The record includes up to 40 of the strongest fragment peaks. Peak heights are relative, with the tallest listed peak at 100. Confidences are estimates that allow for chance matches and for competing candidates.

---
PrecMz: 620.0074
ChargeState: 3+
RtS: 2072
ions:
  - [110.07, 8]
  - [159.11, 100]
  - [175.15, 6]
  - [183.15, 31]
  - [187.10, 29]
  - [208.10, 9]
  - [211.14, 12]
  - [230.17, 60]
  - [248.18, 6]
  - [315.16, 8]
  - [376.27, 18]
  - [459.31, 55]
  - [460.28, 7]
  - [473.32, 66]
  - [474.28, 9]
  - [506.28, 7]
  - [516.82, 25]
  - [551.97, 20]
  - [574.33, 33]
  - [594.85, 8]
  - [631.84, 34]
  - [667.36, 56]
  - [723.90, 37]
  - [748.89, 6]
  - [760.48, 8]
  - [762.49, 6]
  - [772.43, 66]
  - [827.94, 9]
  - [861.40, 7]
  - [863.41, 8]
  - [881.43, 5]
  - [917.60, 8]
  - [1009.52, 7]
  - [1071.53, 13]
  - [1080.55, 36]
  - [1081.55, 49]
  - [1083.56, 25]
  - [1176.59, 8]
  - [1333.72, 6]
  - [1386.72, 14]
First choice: SVQPLADDDSK[+229.1629]PK[+229.1629] - confident, 99%
Elemental formula: C75[13C]8H138N18[15N]2O27 | Precursor error: -13.2 ppm | Matched intensity: 71% | Cleavages seen: 10 of 12 | Source protein: Dual specificity calcium/calmodulin-dependent 3',5'-cyclic nucleotide phosphodiesterase 1B (Pde1b, Q01065) | Organism: Mus musculus | Precursor neutral mass: 1857.000 Da | Stretches of unproven order: S1-V2, S10-K11
Explained peaks: a2 159.11; internal PL-CO 183.15; b2 187.10; internal PL 211.14; whole tag 230.17; b3 315.16; y1 376.27; y4++ 459.31; y2 473.32; y5++ 516.82; y6++ 574.33; y7++ 631.84; y8++ 667.36; y9++ 723.90; y10++ 772.43; y11-NH3++ 827.94; y4 917.60; y8 1333.72

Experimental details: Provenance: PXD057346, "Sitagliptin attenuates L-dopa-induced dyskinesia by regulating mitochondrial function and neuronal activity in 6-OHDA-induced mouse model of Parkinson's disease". Species: Mus musculus. Sample conditions: run type: fraction series; material: striatum; mixed conditions: vehicle + L-dopa and sitagliptin + L-dopa; fraction: fraction 01. Cleavage enzyme: trypsin. Run on Orbitrap Exploris 240, fragmented with HCD.